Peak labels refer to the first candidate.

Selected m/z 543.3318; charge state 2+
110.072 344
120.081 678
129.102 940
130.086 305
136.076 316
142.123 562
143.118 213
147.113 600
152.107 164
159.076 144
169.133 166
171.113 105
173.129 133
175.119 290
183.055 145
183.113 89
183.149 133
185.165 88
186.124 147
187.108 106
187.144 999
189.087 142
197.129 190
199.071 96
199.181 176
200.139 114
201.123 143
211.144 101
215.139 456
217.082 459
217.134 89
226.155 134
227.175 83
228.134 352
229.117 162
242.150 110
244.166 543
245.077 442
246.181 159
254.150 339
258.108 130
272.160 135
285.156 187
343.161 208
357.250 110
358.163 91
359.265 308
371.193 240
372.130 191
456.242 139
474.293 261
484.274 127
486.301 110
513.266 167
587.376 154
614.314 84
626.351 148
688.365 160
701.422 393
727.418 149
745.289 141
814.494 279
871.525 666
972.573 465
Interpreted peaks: y(1) at 147.11 | y(2) at 246.18 | y(3) at 359.27 | y(4) at 474.29 | y(5) at 587.38 | y(6) at 701.42 | y(8) at 871.53 | y(9) at 972.57 | b(2) at 215.14 | b(3) at 272.16 | y(1)-H2O at 129.10 | y(1)-NH3 at 130.09 | b(2)-H2O at 197.13 | b(3)-H2O at 254.15 | a(2) at 187.14 | a(3) at 244.17 | internal GLN at 285.16 | internal NLD at 343.16 | internal LNLD at 456.24
Peptide call: ITGLNLDLVK (0.99)
Elemental formula: C49H88N12O15 | Mass error: -0.2 ppm | Explained intensity: 47% | Stretches of unproven order: none

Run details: Species in the dataset: Spodoptera frugiperda and Trichoplusia ni. Conditions of this sample: strain: Sf21; material: cells; extract: tryptic peptides, high pH reversed-phase prefractionated; method: MaxQuant Andromeda peak list, HCD FTMS. Proteolysis was carried out with trypsin. Fragments with a clear isotope pattern were recalculated as singly charged ions.